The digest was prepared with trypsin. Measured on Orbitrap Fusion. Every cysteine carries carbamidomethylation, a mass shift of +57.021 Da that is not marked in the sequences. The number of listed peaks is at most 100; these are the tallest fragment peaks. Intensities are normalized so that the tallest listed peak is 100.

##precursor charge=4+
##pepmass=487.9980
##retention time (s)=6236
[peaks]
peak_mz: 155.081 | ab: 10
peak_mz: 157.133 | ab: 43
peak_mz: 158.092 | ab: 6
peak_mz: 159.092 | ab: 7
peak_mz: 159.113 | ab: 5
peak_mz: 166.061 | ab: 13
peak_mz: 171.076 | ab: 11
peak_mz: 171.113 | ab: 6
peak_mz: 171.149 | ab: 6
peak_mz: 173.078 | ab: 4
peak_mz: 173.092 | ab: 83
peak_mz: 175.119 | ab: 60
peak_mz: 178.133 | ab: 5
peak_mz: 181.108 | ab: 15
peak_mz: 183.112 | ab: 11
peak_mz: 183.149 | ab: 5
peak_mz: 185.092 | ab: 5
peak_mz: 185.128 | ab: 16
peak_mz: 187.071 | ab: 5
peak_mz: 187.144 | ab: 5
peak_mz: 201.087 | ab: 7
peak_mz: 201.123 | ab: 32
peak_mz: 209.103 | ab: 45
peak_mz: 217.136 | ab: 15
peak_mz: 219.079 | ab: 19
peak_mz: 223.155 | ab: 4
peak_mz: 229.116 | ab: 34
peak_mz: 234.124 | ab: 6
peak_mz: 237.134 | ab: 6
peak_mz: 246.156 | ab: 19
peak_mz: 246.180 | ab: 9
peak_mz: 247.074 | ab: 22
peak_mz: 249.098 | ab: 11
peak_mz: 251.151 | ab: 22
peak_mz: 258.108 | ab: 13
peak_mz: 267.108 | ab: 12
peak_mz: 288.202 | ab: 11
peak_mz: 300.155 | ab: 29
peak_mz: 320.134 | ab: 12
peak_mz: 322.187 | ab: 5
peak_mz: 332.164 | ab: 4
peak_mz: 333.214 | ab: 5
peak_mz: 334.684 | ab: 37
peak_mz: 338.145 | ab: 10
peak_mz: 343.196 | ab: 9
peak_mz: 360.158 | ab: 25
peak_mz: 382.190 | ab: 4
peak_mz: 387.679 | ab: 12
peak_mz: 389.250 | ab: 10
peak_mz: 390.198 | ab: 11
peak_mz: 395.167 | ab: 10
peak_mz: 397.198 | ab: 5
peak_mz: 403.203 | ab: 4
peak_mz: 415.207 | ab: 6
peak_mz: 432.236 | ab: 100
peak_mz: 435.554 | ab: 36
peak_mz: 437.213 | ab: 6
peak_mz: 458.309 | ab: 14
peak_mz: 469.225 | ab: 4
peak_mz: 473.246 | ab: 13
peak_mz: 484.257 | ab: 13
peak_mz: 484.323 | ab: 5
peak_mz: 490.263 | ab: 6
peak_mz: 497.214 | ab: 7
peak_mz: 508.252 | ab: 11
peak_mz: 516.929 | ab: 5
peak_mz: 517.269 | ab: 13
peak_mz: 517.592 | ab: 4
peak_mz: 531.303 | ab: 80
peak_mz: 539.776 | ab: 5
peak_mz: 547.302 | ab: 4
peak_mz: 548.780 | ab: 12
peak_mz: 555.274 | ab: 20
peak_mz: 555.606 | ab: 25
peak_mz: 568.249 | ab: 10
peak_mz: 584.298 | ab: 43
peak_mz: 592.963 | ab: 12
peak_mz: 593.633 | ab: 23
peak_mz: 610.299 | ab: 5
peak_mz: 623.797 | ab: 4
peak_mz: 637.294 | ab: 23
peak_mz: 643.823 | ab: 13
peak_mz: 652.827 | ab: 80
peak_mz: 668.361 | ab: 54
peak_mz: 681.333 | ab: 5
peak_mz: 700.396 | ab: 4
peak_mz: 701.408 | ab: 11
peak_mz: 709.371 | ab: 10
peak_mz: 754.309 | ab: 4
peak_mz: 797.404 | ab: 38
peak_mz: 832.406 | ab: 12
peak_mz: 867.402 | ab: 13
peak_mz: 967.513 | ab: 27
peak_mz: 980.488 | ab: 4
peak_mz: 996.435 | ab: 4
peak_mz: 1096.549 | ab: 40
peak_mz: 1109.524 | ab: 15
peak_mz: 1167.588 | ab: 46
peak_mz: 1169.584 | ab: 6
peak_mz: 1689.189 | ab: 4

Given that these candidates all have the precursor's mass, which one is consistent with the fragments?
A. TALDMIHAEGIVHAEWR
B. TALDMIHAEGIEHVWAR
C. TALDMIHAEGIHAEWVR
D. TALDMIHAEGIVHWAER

(B)
b and y ions that find a matching peak: 17 for A, 22 for B, 17 for C and 17 for D.

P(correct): 0.99
Marked peaks: 155.08 b2-H2O | 157.13 internal-AL-CO | 158.09 y1-NH3 | 159.09 imm(W) | 171.11 internal-GI | 173.09 b2 | 175.12 y1 | 181.11 internal-HA-CO | 185.13 internal-AL | 187.07 internal-EG | 201.09 internal-AE | 201.12 internal-LD-CO | 209.10 internal-HA | 219.08 internal-DM-CO | 223.16 internal-IH-CO | 229.12 internal-LD | 237.13 internal-HV | 246.16 y2 | 247.07 internal-DM | 249.10 internal-EH-H2O | 251.15 internal-IH | 258.11 internal-AEG | 267.11 internal-EH | 300.16 internal-ALD | 320.13 internal-HAE-H2O | 322.19 internal-IHA | 334.68 y5²⁺ | 338.15 internal-HAE | 360.16 internal-LDM | 382.19 internal-MIH | 390.20 y6-H2O²⁺ | 395.17 internal-HAEG | 415.21 y3-NH3 | 432.24 y3 | 435.55 y11³⁺ | 437.21 internal-GIEH | 473.25 y12³⁺ | 484.26 y8²⁺ | 497.21 internal-DMIH | 516.93 y13³⁺ | 531.30 y4 | 539.78 y9-H2O²⁺ | 548.78 y9²⁺ | 555.27 y14³⁺ | 555.61 y14³⁺ M+1 | 584.30 y10²⁺ | 592.96 y15³⁺ | 643.82 y11-H2O²⁺ | 652.83 y11²⁺ | 668.36 y5 | 709.37 y12²⁺ | 797.40 y6 | 832.41 y14²⁺ | 967.51 y8 | 1096.55 y9 | 1167.59 y10